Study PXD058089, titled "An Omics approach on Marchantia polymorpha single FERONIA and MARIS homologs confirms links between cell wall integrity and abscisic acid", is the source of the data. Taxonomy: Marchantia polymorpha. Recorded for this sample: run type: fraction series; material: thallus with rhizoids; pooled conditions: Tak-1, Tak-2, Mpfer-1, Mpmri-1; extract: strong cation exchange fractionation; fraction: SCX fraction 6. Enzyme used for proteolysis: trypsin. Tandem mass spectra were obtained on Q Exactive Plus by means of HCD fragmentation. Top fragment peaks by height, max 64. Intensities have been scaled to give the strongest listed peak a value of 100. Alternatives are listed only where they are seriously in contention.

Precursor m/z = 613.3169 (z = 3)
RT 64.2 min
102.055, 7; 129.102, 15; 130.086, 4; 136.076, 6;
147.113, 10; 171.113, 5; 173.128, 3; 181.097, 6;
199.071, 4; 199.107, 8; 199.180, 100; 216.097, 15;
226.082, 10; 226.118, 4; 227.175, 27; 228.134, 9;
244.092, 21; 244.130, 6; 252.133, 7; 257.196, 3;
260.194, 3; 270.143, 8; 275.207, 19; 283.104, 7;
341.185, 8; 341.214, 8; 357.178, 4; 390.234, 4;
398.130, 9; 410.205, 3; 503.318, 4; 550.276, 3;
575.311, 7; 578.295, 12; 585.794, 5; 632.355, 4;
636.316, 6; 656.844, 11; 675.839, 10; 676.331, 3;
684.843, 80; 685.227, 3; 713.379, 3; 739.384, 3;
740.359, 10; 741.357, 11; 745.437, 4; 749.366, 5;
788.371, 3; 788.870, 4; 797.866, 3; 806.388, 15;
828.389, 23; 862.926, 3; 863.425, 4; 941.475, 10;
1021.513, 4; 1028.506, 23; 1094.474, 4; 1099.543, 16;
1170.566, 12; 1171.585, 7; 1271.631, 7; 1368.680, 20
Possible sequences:
  IINEPTAASLSYGMDKK	99%
Modifications: none
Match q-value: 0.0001
Protein: Uncharacterized protein (AXG93_1962s1700, A0A176WF98)
Organism: Marchantia polymorpha
Residues whose order the peaks leave open: G13-M14
Ion assignments:
ion	m/z
imm(E)	102.055
y1-H2O	129.102
y1-NH3	130.086
imm(Y)	136.076
y1	147.113
int(PT-CO)	171.113
int(PT-H2O)	181.097
int(PT)	199.107
a2	199.180
int(NE-CO)	216.097
int(NE-H2O)	226.082
b2	227.175
int(IN)	228.134
int(NE)	244.092
int(DK)	244.130
y4-H2O(2+)	252.133
y2-H2O	257.196
int(PTA)	270.143
y2	275.207
b3	341.214
int(INE)	357.178
y3	390.234
y10(2+)	550.276
y5	578.295
y11(2+)	585.794
y12(2+)	636.316
y13-H2O(2+)	675.839
y13-NH3(2+)	676.331
y13(2+)	684.843
y14-H2O(2+)	740.359
y6	741.357
y14(2+)	749.366
y15-NH3(2+)	797.866
y15(2+)	806.388
y7	828.389
y16(2+)	862.926
y16(2+) M+1	863.425
y8	941.475
y9	1028.506
y10	1099.543
y12	1271.631
y13	1368.680